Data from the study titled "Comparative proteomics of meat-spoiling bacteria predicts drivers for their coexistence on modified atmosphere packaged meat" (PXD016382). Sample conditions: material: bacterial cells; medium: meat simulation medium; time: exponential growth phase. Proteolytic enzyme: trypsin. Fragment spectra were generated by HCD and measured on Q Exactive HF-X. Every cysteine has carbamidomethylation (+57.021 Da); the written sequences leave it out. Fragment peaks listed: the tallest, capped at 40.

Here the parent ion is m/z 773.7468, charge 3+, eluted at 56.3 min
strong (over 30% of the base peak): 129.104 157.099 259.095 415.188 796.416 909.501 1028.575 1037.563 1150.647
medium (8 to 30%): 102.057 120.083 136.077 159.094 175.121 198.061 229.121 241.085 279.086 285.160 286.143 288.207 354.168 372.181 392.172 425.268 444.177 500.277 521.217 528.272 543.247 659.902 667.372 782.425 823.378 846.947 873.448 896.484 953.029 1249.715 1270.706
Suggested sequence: GVEELVEENAVLQIENQHLR (0.99)
Chemical formula: C99H163N29O35
Mass error: +13.8 ppm
Backbone bonds with an ion: 15 of 19
Source protein: Replication initiation control protein YabA (yabA, A0AAW9K5B2)
Position in protein: 30-49
Organism: Carnobacterium maltaromaticum
Measured neutral mass: 2318.219 Da
Annotation:
- imm(E), 102.057
- a2, 129.104
- b2, 157.099
- y1, 175.121
- int(VE), 229.121
- int(EE-H2O), 241.085
- int(EE), 259.095
- int(NAV), 285.160
- b3, 286.143
- y2, 288.207
- int(EEL-H2O), 354.168
- int(EEL), 372.181
- b4, 415.188
- y3, 425.268
- int(EENA), 444.177
- a5, 500.277
- b5, 528.272
- y5, 667.372
- y13 2+, 782.425
- y6, 796.416
- y14 2+, 846.947
- y15 2+, 896.484
- y7, 909.501
- y16 2+, 953.029
- y8, 1037.563
- y9, 1150.647
- y10, 1249.715